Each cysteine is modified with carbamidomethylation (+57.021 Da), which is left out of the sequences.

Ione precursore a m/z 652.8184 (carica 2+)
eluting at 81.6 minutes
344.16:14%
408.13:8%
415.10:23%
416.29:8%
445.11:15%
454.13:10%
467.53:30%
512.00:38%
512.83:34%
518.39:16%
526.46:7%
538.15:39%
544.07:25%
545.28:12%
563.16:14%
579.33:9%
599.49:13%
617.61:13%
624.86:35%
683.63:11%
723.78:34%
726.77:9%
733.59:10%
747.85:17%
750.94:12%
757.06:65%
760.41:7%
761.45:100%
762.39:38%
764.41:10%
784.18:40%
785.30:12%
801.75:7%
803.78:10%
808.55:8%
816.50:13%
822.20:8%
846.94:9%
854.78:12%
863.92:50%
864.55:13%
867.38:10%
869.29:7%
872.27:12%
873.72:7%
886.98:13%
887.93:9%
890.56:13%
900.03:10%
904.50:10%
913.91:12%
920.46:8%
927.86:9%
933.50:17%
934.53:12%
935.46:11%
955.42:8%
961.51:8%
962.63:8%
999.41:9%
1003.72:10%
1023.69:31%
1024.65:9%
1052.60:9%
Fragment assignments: -
Ranking: not identified
Measured neutral mass: 1303.622 Da

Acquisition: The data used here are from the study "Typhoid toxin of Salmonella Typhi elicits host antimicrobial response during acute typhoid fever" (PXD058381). The sample was obtained from Homo sapiens. Proteins were proteolysed with trypsin. The spectra come from LTQ Orbitrap Elite, and fragmentation was by CID. Low-resolution MS/MS; allow 0.5 m/z on fragment masses.